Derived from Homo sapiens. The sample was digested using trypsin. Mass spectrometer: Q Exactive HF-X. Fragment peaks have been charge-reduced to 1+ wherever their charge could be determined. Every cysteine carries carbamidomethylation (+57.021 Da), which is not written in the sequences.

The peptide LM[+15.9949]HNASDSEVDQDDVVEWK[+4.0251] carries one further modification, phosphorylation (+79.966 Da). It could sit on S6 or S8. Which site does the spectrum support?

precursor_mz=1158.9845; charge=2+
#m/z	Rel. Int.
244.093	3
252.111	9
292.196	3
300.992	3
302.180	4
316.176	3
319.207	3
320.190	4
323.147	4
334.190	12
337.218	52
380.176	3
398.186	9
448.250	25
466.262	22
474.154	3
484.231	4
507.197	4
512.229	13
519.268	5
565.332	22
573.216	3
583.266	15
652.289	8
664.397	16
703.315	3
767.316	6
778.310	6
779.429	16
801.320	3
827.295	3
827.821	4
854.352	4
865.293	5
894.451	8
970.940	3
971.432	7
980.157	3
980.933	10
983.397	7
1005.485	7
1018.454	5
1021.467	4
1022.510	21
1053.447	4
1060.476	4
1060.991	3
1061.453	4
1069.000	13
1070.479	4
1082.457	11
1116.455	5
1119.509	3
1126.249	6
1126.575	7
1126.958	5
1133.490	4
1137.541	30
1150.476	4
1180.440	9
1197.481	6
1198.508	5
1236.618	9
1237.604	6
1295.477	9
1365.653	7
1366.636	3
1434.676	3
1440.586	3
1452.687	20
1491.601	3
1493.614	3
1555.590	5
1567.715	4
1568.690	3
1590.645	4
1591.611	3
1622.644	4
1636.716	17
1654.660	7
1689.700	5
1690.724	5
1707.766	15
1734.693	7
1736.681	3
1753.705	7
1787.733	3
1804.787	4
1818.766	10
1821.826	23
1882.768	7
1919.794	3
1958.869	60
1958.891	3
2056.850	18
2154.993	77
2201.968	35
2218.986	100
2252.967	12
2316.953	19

LM[+15.9949]HNAS[+79.9663]DSEVDQDDVVEWK[+4.0251], modified at S6. For b7 at 865.293, y12 at 1452.687 and y13 at 1567.715, S6 gives a match and placement on S8 gives none.

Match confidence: 99%
Assigned peaks:
  244.093 internal DQ
  252.111 internal HN
  319.207 y2-H2O
  320.190 y2-NH3
  323.147 internal HNA
  334.190 b3-CH4SO
  337.218 y2
  380.176 b3-H2O
  398.186 b3
  448.250 y3-H2O
  466.262 y3
  512.229 b4
  519.268 b5-CH4SO
  565.332 y4
  583.266 b5
  652.289 b6-H3PO4
  664.397 y5
  767.316 b7-H3PO4
  778.310 b14-H3PO4++
  779.429 y6
  827.295 b14++
  854.352 b8-H3PO4
  865.293 b7
  894.451 y7
  983.397 b9-H3PO4
  1005.485 y8-NH3
  1022.510 y8
  1053.447 y18-H3PO4++
  1082.457 b10-H3PO4
  1137.541 y9
  1150.476 parent-NH3++
  1180.440 b10
  1197.481 b11-H3PO4
  1236.618 y10
  1295.477 b11
  1365.653 y11
  1434.676 y12-H2O
  1440.586 b13-H3PO4
  1452.687 y12
  1555.590 b14-H3PO4
  1567.715 y13
  1636.716 y14-H3PO4
  1654.660 b15-H3PO4
  1707.766 y15-H3PO4
  1734.693 y14
  1787.733 y15-H2O
  1821.826 y16-H3PO4
  1882.768 b17-H3PO4
  1919.794 y16
  1958.869 y17-H3PO4
  2056.850 y17